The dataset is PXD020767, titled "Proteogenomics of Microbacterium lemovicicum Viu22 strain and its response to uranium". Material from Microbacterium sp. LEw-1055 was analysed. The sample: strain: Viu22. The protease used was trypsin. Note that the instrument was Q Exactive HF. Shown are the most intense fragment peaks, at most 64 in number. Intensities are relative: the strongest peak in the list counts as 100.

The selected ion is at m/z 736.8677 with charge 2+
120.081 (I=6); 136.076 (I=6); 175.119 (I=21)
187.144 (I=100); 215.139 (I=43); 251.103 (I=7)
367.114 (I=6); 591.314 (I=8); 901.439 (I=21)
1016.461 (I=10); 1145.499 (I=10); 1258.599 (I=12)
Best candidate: TLLEDFYSSIER (prob. 99%)
Modifications: none | Chemical formula: C66H101N15O23 | Monoisotopic mass: 1471.7195 Da | Mass error: +0.9 ppm | Bond coverage: 6 of 11 | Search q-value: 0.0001 | Order taken from the database: T1-L2, F6-Y7, S8-E11
Fragment assignments:
120.081  F immonium
136.076  Y immonium
175.119  y1
187.144  a2
215.139  b2
251.103  internal YS
591.314  y5
901.439  y7
1016.461  y8
1145.499  y9
1258.599  y10